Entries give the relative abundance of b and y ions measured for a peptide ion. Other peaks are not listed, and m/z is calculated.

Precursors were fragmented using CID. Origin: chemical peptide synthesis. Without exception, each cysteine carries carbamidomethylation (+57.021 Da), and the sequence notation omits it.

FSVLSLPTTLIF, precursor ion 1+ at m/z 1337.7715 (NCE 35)
691.403	10000 <y6>
1172.693	3701 <b11>
1059.609	1948 <b10>
804.487	1121 <y7>
946.524	967 <b9>
1004.603	540 <y9>
647.376	421 <b6>
891.519	399 <y8>
1103.671	297 <y10>
1190.703	256 <y11>
744.429	221 <b7>
594.350	143 <y5>
845.477	96 <b8>
447.260	84 <b4>
534.292	67 <b5>
493.302	54 <y4>

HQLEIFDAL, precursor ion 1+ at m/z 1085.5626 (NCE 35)
954.468	10000 <b8>
883.431	8330 <b7>
621.336	3694 <b5>
768.404	3608 <b6>
508.251	1995 <b4>
820.445	557 <y7>
948.504	511 <y8>
379.209	465 <b3>
707.361	116 <y6>
465.234	106 <y4>
578.318	81 <y5>

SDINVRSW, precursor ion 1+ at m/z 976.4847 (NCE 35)
774.426	10000 <y6>
685.363	711 <b6>
772.395	392 <b7>
529.262	217 <b5>
547.299	154 <y4>
430.193	123 <b4>
448.230	83 <y3>
661.342	83 <y5>
889.453	46 <y7>
316.150	26 <b3>
292.129	21 <y2>

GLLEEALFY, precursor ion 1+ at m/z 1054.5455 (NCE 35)
873.472	10000 <b8>
726.403	5254 <b7>
613.319	1417 <b6>
771.356	192 <y6>
542.282	191 <b5>
413.239	114 <b4>
642.313	112 <y5>
884.440	66 <y7>
513.271	47 <y4>
329.150	38 <y2>
442.234	24 <y3>
997.524	9 <y8>

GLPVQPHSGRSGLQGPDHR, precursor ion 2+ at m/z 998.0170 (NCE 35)
1683.856	10000 <b17>
312.178	3096 <y2>
966.475	517 <y9>
912.964	423 <y17²⁺>
1820.915	410 <b18>
1414.755	264 <b14>
581.279	211 <y5>
729.404	197 <b7>
750.874	184 <y14²⁺>
1029.559	178 <b10>
1471.776	156 <b15>
709.338	146 <y6>
879.443	142 <y8>
1173.612	138 <b12>
736.392	103 <b15²⁺>
784.918	91 <b16²⁺>
864.438	90 <y16²⁺>
707.881	87 <b14²⁺>
1500.741	85 <y14>
483.741	79 <y9²⁺>
814.904	79 <y15²⁺>
1286.696	70 <b13>
1116.591	65 <b11>
524.258	65 <y4>
822.422	58 <y7>
1266.630	56 <y12>
1179.598	48 <y11>
816.436	48 <b8>
592.345	48 <b6>
702.348	47 <y13²⁺>
427.205	38 <y3>
495.293	35 <b5>
515.283	33 <b10²⁺>
873.458	31 <b9>
1628.800	22 <y15>
590.302	18 <y11²⁺>
1568.829	17 <b16>
558.799	17 <b11²⁺>
587.310	15 <b12²⁺>
1122.576	8 <y10>

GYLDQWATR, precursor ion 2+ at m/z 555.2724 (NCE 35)
776.369	10000 <y6>
445.230	7754 <y7²⁺>
533.283	6670 <y4>
889.453	5376 <y7>
276.167	3708 <y2>
347.204	3552 <y3>
661.342	3235 <y5>
834.378	2864 <b7>
221.092	2698 <b2>
334.176	2460 <b3>
763.341	1923 <b6>
577.262	1876 <b5>
449.203	1858 <b4>
935.426	833 <b8>
175.119	602 <y1>
331.174	298 <y5²⁺>
388.688	92 <y6²⁺>
267.145	14 <y4²⁺>

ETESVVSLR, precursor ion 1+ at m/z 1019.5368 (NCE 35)
660.404	10000 <y6>
890.494	8486 <y8>
789.446	559 <y7>
573.372	525 <y5>
474.303	427 <y4>
546.241	355 <b5>
375.235	327 <y3>
447.172	148 <b4>
645.309	141 <b6>
732.341	119 <b7>
288.203	111 <y2>
845.425	77 <b8>
360.140	66 <b3>

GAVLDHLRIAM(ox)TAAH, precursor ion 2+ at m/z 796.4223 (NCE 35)
718.888	10000 <b14²⁺>
1436.768	6641 <b14>
683.369	4905 <b13²⁺>
568.803	2683 <y10²⁺>
1365.731	1598 <b13>
1046.611	1575 <b10>
647.850	1438 <b12²⁺>
730.355	1285 <y7>
706.388	1218 <b7>
1193.646	963 <b11>
886.456	785 <y8>
975.573	761 <b9>
617.271	754 <y6>
682.859	720 <y12²⁺>
546.234	690 <y5>
626.317	683 <y11²⁺>
862.489	680 <b8>
999.540	593 <y9>
399.199	533 <y4>
732.393	520 <y13²⁺>
1136.599	508 <y10>
593.304	488 <b6>
1251.626	369 <y11>
298.151	353 <y3>
597.327	330 <b11²⁺>
456.245	285 <b5>
1294.694	266 <b12>
227.114	169 <y2>
431.748	156 <b8²⁺>
228.134	88 <b3>
500.274	76 <y9²⁺>
1364.710	72 <y12>
341.218	68 <b4>
488.290	58 <b9²⁺>
353.698	36 <b7²⁺>

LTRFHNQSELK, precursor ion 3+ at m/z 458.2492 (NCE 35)
449.238	10000 <b7²⁺>
557.275	6157 <b9²⁺>
613.817	3423 <b10²⁺>
579.804	2737 <y9²⁺>
630.328	2542 <y10²⁺>
428.220	2512 <y7²⁺>
385.209	2216 <b6²⁺>
260.197	2023 <y2>
655.367	1810 <b5>
328.187	1591 <b5²⁺>
476.271	1556 <y4>
604.330	1547 <y5>
718.373	1091 <y6>
215.139	965 <b2>
147.113	817 <y1>
371.240	765 <b3>
359.690	729 <y6²⁺>
501.754	612 <y8²⁺>
492.754	586 <b8²⁺>
769.410	556 <b6>
518.309	449 <b4>
302.669	341 <y5²⁺>
186.124	340 <b3²⁺>
389.239	241 <y3>
897.469	114 <b7>
195.123	97 <y3²⁺>
1002.500	48 <y8>
984.501	37 <b8>
238.639	25 <y4²⁺>
855.432	19 <y7>

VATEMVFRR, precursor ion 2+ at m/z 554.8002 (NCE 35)
354.702	10000 <y5²⁺>
934.482	7495 <b8>
469.747	4729 <y7²⁺>
175.119	4385 <y1>
505.266	3359 <y8²⁺>
478.288	2257 <y3>
272.160	1755 <b3>
708.397	1440 <y5>
419.224	1000 <y6²⁺>
577.357	959 <y4>
837.440	725 <y6>
171.113	684 <b2>
401.203	673 <b4>
631.312	648 <b6>
938.488	588 <y7>
331.220	536 <y2>
467.744	419 <b8²⁺>
289.182	354 <y4²⁺>
778.380	270 <b7>
1009.525	83 <y8>

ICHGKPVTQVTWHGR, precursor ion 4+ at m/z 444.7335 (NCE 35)
501.604	10000 <y13³⁺>
554.948	3662 <y14³⁺>
555.279	3662 <y4>
394.212	2201 <y10³⁺>
590.815	1322 <y10²⁺>
369.199	825 <y3>
274.122	816 <b2>
492.754	735 <y8²⁺>
656.326	611 <y5>
298.494	597 <b8³⁺>
298.652	597 <b5²⁺>
560.800	583 <b10²⁺>
396.713	550 <b7²⁺>
596.297	450 <b5>
407.885	430 <b11³⁺>
232.140	410 <y2>
411.181	369 <b3>
611.324	369 <b11²⁺>
328.667	344 <y5²⁺>
328.839	344 <y8³⁺>
542.288	327 <y9²⁺>
511.266	320 <b9²⁺>
683.373	303 <y12²⁺>
455.918	275 <y12³⁺>
755.395	253 <y6>
185.103	187 <y3²⁺>
278.143	180 <y4²⁺>
378.201	153 <y6²⁺>
654.862	129 <y11²⁺>
515.598	127 <b13³⁺>
347.179	123 <b6²⁺>
468.202	110 <b4>
436.911	90 <y11³⁺>
341.180	82 <b9³⁺>
534.605	73 <b14³⁺>
704.364	65 <b12²⁺>
792.419	52 <b7>
984.501	46 <y8>
175.119	42 <y1>
883.453	38 <y7>
893.466	31 <b8>
199.437	28 <b5³⁺>
374.203	27 <b10³⁺>
693.350	15 <b6>
219.447	5 <y5³⁺>
1180.622	3 <y10>
1021.525	3 <b9>
206.094	2 <b3²⁺>

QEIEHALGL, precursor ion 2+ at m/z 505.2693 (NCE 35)
439.722	10000 <b8²⁺>
189.123	5015 <y2>
752.430	1959 <y7>
821.415	1938 <b7>
411.211	1780 <b7²⁺>
639.346	1531 <y6>
878.437	1520 <b8>
376.719	1505 <y7²⁺>
441.240	853 <y8²⁺>
258.108	774 <b2>
373.245	760 <y4>
302.207	751 <y3>
371.193	602 <b3>
708.331	508 <b6>
510.303	309 <y5>
881.473	307 <y8>
637.294	226 <b5>
320.177	180 <y6²⁺>
319.151	154 <b5²⁺>
500.235	76 <b4>

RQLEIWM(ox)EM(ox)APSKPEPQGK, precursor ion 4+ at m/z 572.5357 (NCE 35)
731.339	10000 <y13²⁺>
549.922	6357 <y14³⁺>
657.822	6211 <y12²⁺>
640.378	4570 <b5>
487.250	3953 <b7²⁺>
487.895	3953 <y13³⁺>
824.379	2817 <y14²⁺>
527.294	2198 <b4>
413.732	1807 <b6²⁺>
593.300	1617 <y11²⁺>
551.771	1503 <b8²⁺>
519.783	1241 <y10²⁺>
558.288	1167 <y5>
587.616	1087 <y15³⁺>
544.934	1053 <b13³⁺>
826.457	936 <b6>
484.264	811 <y9²⁺>
660.807	717 <b10²⁺>
625.289	603 <b9²⁺>
398.251	551 <b3>
668.325	450 <y17³⁺>
880.921	389 <y15²⁺>
655.341	355 <y6>
429.246	338 <y4>
714.343	309 <b18³⁺>
709.334	244 <b11²⁺>
752.850	182 <b12²⁺>
695.336	136 <b17³⁺>
320.692	127 <b5²⁺>
392.222	114 <y7²⁺>
285.167	114 <b2>
973.492	112 <b7>
652.650	112 <b16³⁺>
435.738	91 <y8²⁺>
332.193	81 <y3>
630.631	80 <y16³⁺>
783.436	76 <y7>
816.897	76 <b13²⁺>
620.299	73 <b15³⁺>
328.174	71 <y6²⁺>
215.126	44 <y4²⁺>
395.869	41 <y11³⁺>
870.468	37 <y8>
967.521	31 <y9>
945.442	28 <y16²⁺>
323.178	28 <y9³⁺>
204.134	24 <y2>
978.471	15 <b16²⁺>
264.150	14 <b4²⁺>
1249.570	9 <b9>
1042.501	7 <b17²⁺>
166.600	6 <y3²⁺>
1102.535	2 <b8>

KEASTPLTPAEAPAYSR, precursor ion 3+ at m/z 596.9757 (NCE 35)
481.241	10000 <y9²⁺>
828.446	5815 <b8>
588.306	5801 <y11²⁺>
793.384	3311 <y7>
531.764	2347 <y10²⁺>
664.341	2209 <y6>
563.293	2168 <b11²⁺>
593.304	1912 <y5>
414.727	1812 <b8²⁺>
297.156	1481 <y5²⁺>
961.474	1293 <y9>
517.262	1276 <b5>
498.772	1196 <b10²⁺>
727.398	1133 <b7>
830.912	918 <y16²⁺>
636.833	883 <y12²⁺>
496.251	780 <y4>
682.856	661 <b14²⁺>
416.214	583 <b4>
397.196	555 <y7²⁺>
864.421	538 <y8>
425.214	516 <y3>
764.388	413 <b15²⁺>
463.253	379 <b9²⁺>
766.391	348 <y15²⁺>
807.904	341 <b16²⁺>
332.674	329 <y6²⁺>
647.338	303 <b13²⁺>
687.357	289 <y13²⁺>
262.151	269 <y2>
175.119	268 <y1>
1196.616	240 <b12>
614.314	197 <b6>
996.536	174 <b10>
364.203	147 <b7²⁺>
259.134	142 <b5²⁺>
258.145	138 <b2>
329.182	114 <b3>
213.111	103 <y3²⁺>
1125.579	83 <b11>
1062.521	76 <y10>
925.499	63 <b9>
1364.706	11 <b14>